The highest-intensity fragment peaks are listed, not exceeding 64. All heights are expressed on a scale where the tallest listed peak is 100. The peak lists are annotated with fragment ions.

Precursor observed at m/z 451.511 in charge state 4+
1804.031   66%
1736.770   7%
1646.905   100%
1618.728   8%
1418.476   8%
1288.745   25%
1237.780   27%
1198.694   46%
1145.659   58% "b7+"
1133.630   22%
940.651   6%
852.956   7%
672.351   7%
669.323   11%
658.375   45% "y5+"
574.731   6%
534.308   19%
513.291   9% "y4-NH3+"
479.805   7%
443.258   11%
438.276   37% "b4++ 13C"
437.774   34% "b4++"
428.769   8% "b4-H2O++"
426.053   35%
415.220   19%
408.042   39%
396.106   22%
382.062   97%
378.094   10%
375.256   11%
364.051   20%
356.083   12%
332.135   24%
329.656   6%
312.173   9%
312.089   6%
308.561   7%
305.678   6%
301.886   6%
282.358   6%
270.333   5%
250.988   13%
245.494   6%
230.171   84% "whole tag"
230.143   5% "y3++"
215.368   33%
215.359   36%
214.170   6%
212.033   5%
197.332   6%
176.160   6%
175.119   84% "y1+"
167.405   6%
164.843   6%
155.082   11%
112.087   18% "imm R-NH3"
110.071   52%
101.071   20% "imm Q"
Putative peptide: [+229.1629]-ESAK[+229.1629]VGDQAQRR
Certainty: good
Lower-ranked matches: -
Monoisotopic mass: 1802.0164 Da
Bonds covered: 4 of 11
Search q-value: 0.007
Protein match: Actin-related protein 3 (ACTR3, P61158)
Residues: 39-50

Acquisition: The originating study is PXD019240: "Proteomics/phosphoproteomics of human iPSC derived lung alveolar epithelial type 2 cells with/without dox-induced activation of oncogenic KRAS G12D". This sample is of Homo sapiens origin. The sample: strain: iPSC line with NKX2-1 GFP and SFTPC tdTomato reporters; material: iPSC-derived alveolar epithelial type 2 cells; genotype: doxycycline-inducible KRAS G12D in AAVS1; extract: whole proteome; tmt mix: doxycycline vs vehicle. Digestion protease: trypsin. Mass spectrometer: Q Exactive HF-X. Fragment peaks have been charge-reduced to 1+ wherever their charge could be determined.